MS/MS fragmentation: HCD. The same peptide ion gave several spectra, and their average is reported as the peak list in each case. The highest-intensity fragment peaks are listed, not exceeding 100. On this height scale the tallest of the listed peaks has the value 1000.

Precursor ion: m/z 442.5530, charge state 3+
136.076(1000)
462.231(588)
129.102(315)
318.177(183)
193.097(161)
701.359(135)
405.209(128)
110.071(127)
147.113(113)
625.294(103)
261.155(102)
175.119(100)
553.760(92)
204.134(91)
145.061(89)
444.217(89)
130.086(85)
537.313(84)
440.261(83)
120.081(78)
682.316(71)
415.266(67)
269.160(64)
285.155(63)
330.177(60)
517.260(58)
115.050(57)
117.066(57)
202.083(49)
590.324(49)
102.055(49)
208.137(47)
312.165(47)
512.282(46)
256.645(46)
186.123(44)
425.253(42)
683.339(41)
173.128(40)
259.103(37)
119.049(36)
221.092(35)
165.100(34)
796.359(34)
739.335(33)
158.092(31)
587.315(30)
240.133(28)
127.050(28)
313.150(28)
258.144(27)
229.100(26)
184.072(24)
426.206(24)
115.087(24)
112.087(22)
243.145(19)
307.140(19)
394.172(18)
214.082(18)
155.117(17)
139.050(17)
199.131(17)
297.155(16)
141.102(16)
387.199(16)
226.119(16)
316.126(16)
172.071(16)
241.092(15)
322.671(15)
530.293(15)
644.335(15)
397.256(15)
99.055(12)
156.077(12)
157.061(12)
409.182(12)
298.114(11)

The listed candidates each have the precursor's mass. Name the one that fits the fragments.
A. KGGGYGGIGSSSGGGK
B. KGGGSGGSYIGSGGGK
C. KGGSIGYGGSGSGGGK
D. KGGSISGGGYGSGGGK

Answer: D
How many b and y ions match? 7 for A, 10 for B, 9 for C and 19 for D.

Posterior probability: 0.99
Explained peaks: y1 147.11, y2 204.13, y3 261.16, y4 318.18, y5 405.21, y6 462.23, y7 625.29, y7++ 313.15, y8 682.32, y9 739.34, y10 796.36, b2 186.12, b3 243.15, b4 330.18, b6 530.29, b7 587.32, b8 644.34, b8++ 322.67, b9 701.36, y1-H2O 129.10, y1-NH3 130.09, y5-H2O 387.20, y6-H2O 444.22, b3-NH3 226.12, b4-H2O 312.17, b5-H2O 425.25, b6-H2O 512.28, b6-H2O++ 256.65, b7-H2O++ 285.16, int(GG) 115.05, int(GS-CO) 117.07, int(GS-H2O) 127.05, int(GS) 145.06, int(GGG) 172.07, int(GGS-H2O) 184.07, int(GY-CO) 193.10, int(GGS) 202.08, int(GY) 221.09, int(GSI-H2O) 240.13, int(GSI) 258.14, int(SGGG) 259.10, imm. Y 136.08